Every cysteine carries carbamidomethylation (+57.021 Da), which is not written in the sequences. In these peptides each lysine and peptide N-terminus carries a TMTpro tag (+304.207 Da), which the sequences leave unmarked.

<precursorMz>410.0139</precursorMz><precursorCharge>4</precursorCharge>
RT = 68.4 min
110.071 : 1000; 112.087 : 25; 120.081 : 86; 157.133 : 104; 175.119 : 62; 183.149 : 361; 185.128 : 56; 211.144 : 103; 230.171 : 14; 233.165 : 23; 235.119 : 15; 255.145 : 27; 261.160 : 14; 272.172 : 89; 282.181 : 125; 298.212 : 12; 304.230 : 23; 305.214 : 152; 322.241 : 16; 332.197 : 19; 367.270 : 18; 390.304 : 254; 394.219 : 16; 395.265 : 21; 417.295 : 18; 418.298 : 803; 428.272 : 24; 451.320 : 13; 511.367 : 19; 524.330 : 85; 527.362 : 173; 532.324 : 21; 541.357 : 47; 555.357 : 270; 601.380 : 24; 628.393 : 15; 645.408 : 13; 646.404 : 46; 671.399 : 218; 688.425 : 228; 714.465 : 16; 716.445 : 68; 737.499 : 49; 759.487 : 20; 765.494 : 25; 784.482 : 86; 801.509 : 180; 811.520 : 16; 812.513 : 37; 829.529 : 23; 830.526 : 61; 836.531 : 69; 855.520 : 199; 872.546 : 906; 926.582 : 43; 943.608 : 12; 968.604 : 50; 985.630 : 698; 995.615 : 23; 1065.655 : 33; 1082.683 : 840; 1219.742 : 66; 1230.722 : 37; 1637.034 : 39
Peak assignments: imm H = 110.071 | imm R-17 = 112.087 | imm F = 120.081 | int IA-28 = 157.133 | y1 = 175.119 | int PI-28 = 183.149 | int IA = 185.128 | int PI = 211.144 | int IF-28 = 233.165 | int HP = 235.119 | y2-17 = 255.145 | int IF = 261.160 | y2 = 272.172 | int PIA = 282.181 | int IAI = 298.212 | whole tag = 305.214 | int AIF = 332.197 | a1 = 390.304 | int PIAI = 395.265 | b1 = 418.298 | y3 = 428.272 | y4-17 = 524.330 | a2 = 527.362 | y4 = 541.357 | b2 = 555.357 | y5-17 = 671.399 | y5 = 688.425 | a4 = 737.499 | b4 = 765.494 | y6-17 = 784.482 | y6 = 801.509 | b5 = 836.531 | y7-17 = 855.520 | y7 = 872.546 | y8-17 = 968.604 | y8 = 985.630 | y9-17 = 1065.655 | y9 = 1082.683 | y10 = 1219.742 | p = 1637.034
Top hit: LHPIAIFIRPR, high, 99%
Chemical formula: C72[13C]7H130N20[15N]2O15
Theoretical neutral mass: 1636.0262 Da
Precursor error: +0.2 ppm
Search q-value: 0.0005
Residues whose order the peaks leave open: none

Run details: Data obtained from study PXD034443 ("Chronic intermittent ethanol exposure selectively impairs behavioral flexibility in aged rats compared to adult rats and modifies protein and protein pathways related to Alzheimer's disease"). Species of origin: Rattus norvegicus. Sample details: material: hippocampus; time: young adult (8 weeks old at start); tmt mix: ethanol gavage and water gavage rats; fraction: 9. Digestion enzyme: trypsin. Run on Q Exactive HF.